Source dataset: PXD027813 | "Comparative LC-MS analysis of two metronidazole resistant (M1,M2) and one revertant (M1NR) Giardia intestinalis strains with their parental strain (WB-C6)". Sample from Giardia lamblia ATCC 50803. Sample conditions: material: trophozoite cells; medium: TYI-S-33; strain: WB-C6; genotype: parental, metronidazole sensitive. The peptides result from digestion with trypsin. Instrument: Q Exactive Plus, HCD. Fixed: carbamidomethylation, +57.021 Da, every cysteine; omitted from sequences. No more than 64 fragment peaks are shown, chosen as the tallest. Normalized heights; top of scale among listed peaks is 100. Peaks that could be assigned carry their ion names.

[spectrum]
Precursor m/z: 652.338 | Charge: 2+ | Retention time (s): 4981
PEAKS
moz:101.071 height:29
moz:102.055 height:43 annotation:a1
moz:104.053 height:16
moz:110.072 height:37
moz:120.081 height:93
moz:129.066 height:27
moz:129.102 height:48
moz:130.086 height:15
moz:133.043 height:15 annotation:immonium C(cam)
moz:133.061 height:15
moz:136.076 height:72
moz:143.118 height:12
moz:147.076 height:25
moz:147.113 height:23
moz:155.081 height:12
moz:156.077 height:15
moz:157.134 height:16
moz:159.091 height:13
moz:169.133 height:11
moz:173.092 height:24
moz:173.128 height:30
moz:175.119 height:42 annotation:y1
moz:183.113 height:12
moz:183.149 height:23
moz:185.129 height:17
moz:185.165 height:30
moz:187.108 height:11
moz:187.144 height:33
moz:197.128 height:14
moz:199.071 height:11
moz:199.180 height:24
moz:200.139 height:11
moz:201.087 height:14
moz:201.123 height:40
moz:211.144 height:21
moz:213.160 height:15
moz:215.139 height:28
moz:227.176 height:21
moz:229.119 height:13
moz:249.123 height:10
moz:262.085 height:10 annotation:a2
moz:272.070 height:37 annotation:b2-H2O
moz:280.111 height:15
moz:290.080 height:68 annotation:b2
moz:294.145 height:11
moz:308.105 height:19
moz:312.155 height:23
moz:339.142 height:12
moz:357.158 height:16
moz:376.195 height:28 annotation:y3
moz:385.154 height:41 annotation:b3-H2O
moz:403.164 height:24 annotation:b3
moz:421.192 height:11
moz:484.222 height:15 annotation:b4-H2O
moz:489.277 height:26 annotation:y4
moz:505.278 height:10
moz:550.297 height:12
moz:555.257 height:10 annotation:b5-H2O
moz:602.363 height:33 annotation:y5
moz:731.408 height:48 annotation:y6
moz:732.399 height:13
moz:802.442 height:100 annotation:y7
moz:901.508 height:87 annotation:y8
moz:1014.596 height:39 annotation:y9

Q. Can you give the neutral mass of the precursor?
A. Neutral mass = 2 × (m/z − 1.00728) = 1302.661 Da.

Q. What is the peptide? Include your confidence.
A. ECIVAELISNR (prob. 99%)

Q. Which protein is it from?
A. 5'-3' exoribonuclease 2 (GL50803_00113365, A0A644F697, Giardia intestinalis), residues 298 to 308.

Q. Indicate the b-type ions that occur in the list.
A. b2 and b3.

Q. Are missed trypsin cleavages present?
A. No missed sites.